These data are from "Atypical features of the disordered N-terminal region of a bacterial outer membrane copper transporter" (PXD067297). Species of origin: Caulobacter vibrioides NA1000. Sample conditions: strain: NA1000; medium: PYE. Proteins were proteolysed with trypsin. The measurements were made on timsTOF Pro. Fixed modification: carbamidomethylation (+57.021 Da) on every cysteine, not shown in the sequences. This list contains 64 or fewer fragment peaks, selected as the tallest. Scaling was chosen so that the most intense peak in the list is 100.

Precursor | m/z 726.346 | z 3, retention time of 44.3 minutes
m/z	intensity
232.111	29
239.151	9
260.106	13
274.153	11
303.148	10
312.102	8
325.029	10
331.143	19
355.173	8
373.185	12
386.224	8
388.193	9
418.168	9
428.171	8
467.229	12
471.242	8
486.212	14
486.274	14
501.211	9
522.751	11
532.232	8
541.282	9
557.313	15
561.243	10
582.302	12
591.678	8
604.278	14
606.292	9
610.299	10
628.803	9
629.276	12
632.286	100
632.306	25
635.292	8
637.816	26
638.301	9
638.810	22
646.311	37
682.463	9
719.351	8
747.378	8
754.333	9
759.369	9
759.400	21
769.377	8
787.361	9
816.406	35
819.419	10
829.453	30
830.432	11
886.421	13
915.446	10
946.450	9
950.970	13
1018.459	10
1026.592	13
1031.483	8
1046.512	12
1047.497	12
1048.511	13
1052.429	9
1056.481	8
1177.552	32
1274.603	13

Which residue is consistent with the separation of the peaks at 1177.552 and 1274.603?
Here the gap is 97.051, a match for proline (P) with its residue mass of 97.053.

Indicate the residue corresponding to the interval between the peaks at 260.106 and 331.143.
The residue mass of alanine (A) is 71.037, which matches the gap of 71.037.

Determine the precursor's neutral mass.
Take the m/z, subtract 1.00728, multiply what remains by 3, and you get 2176.016 Da.

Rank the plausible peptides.
#1 CVAPGFIASPMTDALNEQQK	0.99

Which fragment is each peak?
a2+ (232.11) | b2+ (260.11) | a3+ (303.15) | b3+ (331.14) | int. APGF (373.19) | int. PGFIA (486.27) | y11-H2O++ (628.80) | b6+ (632.29) | y5+ (646.31) | y6+ (759.40) | b8+ (816.41) | y7+ (830.43) | y17-NH3++ (915.45) | y9+ (1046.51) | y10+ (1177.55) | y11+ (1274.60)

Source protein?
3-oxoacyl-[acyl-carrier-protein] reductase (CCNA_01747, A0A0H3C8Q3), residues 180 to 199.

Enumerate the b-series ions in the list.
b2, b3, b6 and b8.

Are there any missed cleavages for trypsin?
It has none.